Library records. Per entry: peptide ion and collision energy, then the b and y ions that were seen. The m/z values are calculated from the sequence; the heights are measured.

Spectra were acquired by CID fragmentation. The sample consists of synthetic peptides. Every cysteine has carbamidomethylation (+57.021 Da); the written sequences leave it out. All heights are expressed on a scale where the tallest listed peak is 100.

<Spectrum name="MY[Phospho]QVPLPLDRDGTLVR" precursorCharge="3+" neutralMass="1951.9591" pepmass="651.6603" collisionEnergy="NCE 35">
<productMz>375.077 408.738 466.251 503.136 545.341 571.320 602.204 627.862 676.388 725.922 789.952 812.341 911.467</productMz>
<rel>4 2 1 14 3 8 14 2 100 6 11 1 5</rel>
<assignment>"b2" "y7(2+)" "y8(2+)" "b3" "y5" "y10(2+)" "b4" "y11(2+)" "y12(2+)" "y13(2+)" "y14(2+)" "b6" "y15(2+)"</assignment>
</Spectrum>

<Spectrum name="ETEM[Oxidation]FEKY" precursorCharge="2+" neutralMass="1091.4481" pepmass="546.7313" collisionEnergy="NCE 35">
<productMz>182.081 231.098 293.647 310.176 360.140 431.686 439.219 456.194 507.176 586.287 654.244 733.323 783.287 862.365 911.382</productMz>
<rel>30 7 6 100 2 4 7 5 4 16 2 7 41 19 20</rel>
<assignment>"y1" "b2" "y4(2+)" "y2" "b3" "y6(2+)" "y3" "b7(2+)" "b4" "y4" "b5" "y5" "b6" "y6" "b7"</assignment>
</Spectrum>

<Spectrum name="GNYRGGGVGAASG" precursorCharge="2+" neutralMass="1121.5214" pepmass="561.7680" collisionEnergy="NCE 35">
<productMz>163.071 234.108 305.146 362.167 381.188 394.704 445.217 461.235 476.236 480.736 491.236 518.257 524.252 533.257 548.258 605.279 632.300 662.300 761.369 788.401 818.390 889.427 951.464 960.465</productMz>
<rel>3 7 2 8 1 1 13 3 5 74 8 4 100 3 4 3 4 4 24 2 12 28 2 23</rel>
<assignment>"y2" "y3" "y4" "y5" "b8(2+)" "y10(2+)" "b10(2+)" "y6" "y11(2+)" "b11(2+)" "b4" "y7" "b12(2+)" "y12(2+)" "b5" "b6" "y9" "b7" "b8" "y10" "b9" "b10" "y11" "b11"</assignment>
</Spectrum>

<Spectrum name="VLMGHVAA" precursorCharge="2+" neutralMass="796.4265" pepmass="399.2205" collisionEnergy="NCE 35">
<productMz>213.160 293.144 344.200 349.686 354.697 454.241 538.281 585.281 637.349 698.365 708.386</productMz>
<rel>39 2 3 3 15 11 1 100 2 5 6</rel>
<assignment>"b2" "y6(2+)" "b3" "y7(2+)" "b7(2+)" "y5" "b5" "y6" "b6" "y7" "b7"</assignment>
</Spectrum>

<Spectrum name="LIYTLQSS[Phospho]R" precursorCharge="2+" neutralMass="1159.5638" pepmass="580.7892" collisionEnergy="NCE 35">
<productMz>175.119 227.175 335.650 342.117 390.239 429.149 467.705 491.286 524.247 557.208 604.370 670.292 732.429 771.340 819.461 934.403 1047.487</productMz>
<rel>3 39 1 5 15 18 65 15 7 21 15 20 18 41 7 100 1</rel>
<assignment>"y1" "b2" "y5(2+)" "y2" "b3" "y3" "y7(2+)" "b4" "y8(2+)" "y4" "b5" "y5" "b6" "y6" "b7" "y7" "y8"</assignment>
</Spectrum>

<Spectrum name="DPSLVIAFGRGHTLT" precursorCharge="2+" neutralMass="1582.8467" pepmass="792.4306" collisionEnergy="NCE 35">
<productMz>300.119 413.203 444.738 471.256 512.271 528.278 528.795 536.799 586.333 625.356 642.875 676.359 684.379 686.391 696.393 732.902 734.917 741.400 843.461 888.469 900.483 959.506 1056.584 1072.590 1113.605 1171.658 1250.664</productMz>
<rel>2 4 1 2 21 5 1 2 4 30 5 50 11 5 20 84 100 27 12 26 3 38 10 35 5 12 5</rel>
<assignment>"b3" "b4" "y8(2+)" "y4" "b5" "y5" "b10(2+)" "y10(2+)" "y11(2+)" "b6" "y12(2+)" "b13(2+)" "y6" "y13(2+)" "b7" "b14(2+)" "y14(2+)" "y7" "b8" "y8" "b9" "y9" "b10" "y10" "b11" "y11" "b12"</assignment>
</Spectrum>

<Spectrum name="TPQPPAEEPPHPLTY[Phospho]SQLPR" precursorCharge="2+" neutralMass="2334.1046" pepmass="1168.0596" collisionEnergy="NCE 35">
<productMz>591.283 694.840 721.352 743.366 850.394 907.927 944.424 947.447 956.454 1004.980 1057.508 1069.009 1117.536 1154.561 1181.559 1291.620 1388.672 1391.695 1485.725 1614.768 1911.900</productMz>
<rel>1 1 3 11 15 6 2 2 29 100 1 1 3 10 5 5 5 1 32 1 2</rel>
<assignment>"b11(2+)" "y11(2+)" "b7" "y12(2+)" "b8" "y15(2+)" "y7" "b9" "y16(2+)" "y17(2+)" "y8" "y18(2+)" "y19(2+)" "y9" "b11" "y10" "y11" "b13" "y12" "y13" "y16"</assignment>
</Spectrum>